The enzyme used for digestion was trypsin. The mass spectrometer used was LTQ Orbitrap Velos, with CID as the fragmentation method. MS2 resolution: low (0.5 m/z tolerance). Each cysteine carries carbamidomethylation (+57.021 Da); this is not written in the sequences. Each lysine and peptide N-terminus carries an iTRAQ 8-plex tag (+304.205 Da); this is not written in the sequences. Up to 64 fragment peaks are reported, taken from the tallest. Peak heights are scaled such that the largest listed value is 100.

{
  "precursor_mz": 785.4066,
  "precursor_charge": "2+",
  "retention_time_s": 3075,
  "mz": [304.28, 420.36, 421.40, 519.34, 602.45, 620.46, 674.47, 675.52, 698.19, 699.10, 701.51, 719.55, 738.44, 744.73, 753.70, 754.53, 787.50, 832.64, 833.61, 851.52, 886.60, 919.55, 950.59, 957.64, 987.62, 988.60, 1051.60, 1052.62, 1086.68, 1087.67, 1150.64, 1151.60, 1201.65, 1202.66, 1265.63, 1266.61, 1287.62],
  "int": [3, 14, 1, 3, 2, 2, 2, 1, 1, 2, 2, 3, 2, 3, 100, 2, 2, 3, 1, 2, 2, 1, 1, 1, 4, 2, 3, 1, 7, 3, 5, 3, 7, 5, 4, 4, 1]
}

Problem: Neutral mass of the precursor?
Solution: Result 1568.799 Da; calc: (m/z − 1.00728) × 2.

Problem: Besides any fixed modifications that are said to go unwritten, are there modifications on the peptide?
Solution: Yes: oxidation on M7.

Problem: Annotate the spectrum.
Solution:
304.28: y2 +ER
851.52: y7
1051.60: y9 +TV
1150.64: y10 +V
420.36: b1 +D
519.34: b2 +V
620.46: b3 +T
719.55: b4 +V
832.64: b5 +L
602.45: b3-H2O
701.51: b4-H2O
421.40: b1 isotope
1052.62: y9 isotope
1151.60: y10 isotope

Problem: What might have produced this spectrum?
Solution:
1. DVTVLSM[Oxidation]AEER, probability 99%